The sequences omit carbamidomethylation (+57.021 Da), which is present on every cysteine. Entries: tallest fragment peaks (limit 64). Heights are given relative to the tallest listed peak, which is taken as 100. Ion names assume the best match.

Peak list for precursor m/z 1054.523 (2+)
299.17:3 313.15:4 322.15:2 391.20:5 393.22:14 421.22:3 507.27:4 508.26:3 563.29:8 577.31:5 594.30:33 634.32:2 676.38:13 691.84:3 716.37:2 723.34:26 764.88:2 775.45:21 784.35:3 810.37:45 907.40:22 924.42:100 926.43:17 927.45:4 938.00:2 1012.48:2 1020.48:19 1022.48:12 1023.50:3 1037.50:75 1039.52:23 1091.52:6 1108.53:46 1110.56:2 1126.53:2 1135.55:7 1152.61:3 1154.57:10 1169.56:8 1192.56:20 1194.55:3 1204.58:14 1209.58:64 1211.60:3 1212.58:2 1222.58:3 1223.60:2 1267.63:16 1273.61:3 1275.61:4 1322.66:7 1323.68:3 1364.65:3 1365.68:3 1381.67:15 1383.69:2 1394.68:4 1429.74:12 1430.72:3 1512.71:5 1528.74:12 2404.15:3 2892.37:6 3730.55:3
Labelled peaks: 393.22 [y3 +FAR], 507.27 [y4 +N], 594.30 [y5 +S], 723.34 [y6 +E], 810.37 [y7 +S], 924.42 [y8 +N], 1037.50 [y9 +L], 1108.53 [y10 +A], 1209.58 [y11 +T], 1322.66 [y12 +I], 907.40 [y8-17], 1020.48 [y9-17], 1091.52 [y10-17], 1192.56 [y11-17], 299.17 [internal-ALN]
Best candidate: PMSQLSAAITALNSESNFAR
ID confidence: high
Modified residues: none | Protein: Citrate synthase, mitochondrial (Cs, Q9CZU6) | Termini: one end was not made by the enzyme | Order not shown by the fragments: P1-A8, F18-R20

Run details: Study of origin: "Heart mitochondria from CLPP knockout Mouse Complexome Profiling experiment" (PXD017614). The sample analysed here came from Mus musculus. Protease for the digest: trypsin. The mass spectrometer used for acquisition was Q Exactive. Fragments with a clear isotope pattern were recalculated as singly charged ions.